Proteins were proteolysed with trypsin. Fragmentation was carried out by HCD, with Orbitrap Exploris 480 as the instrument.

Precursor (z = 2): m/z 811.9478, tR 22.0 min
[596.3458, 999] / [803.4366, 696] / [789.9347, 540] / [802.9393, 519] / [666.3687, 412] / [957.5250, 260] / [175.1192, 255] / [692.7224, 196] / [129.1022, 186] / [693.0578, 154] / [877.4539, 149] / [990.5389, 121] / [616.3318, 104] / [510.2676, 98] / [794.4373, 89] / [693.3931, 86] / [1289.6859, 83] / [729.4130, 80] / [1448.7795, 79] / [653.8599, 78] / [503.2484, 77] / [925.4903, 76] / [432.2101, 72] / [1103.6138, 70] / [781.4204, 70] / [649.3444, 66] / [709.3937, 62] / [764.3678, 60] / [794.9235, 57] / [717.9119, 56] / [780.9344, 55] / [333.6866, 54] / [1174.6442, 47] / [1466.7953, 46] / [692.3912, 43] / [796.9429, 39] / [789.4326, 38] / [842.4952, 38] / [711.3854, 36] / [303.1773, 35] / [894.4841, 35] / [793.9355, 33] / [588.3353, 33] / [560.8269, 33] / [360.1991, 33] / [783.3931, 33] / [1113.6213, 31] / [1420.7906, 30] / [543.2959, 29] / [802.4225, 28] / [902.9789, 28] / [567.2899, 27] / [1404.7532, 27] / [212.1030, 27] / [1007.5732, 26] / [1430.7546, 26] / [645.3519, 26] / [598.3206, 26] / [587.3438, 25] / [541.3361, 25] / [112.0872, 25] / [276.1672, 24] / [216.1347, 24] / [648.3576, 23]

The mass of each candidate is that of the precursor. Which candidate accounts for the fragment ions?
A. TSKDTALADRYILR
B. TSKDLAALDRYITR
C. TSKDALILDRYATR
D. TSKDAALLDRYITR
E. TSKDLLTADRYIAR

Answer: C
Matched b and y ion counts: 6 for A, 9 for B, 18 for C, 9 for D and 6 for E.

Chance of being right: 99%
Peak annotations: 175.1192 y1, 276.1672 y2, 510.2676 y4, 666.3687 y5, 894.4841 y7, 1007.5732 y8, 560.8269 y9++, 596.3458 y10++, 653.8599 y11++, 717.9119 y12++, 432.2101 b4, 503.2484 b5, 616.3318 b6, 729.4130 b7, 842.4952 b8, 957.5250 b9, 1113.6213 b10, 1448.7795 b13, 648.3576 y5-H2O, 649.3444 y5-NH3, 764.3678 y6-NH3, 877.4539 y7-NH3, 990.5389 y8-NH3, 1103.6138 y9-NH3, 587.3438 y10-H2O++, 1289.6859 y11-NH3, 645.3519 y11-NH3++, 709.3937 y12-NH3++, 598.3206 b6-H2O, 1430.7546 b13-H2O, 588.3353 a6, 1420.7906 a13, 802.9393 precursor-H2O++, 803.4366 precursor-NH3++, 216.1347 internal SK, 112.0872 Imm-R-NH3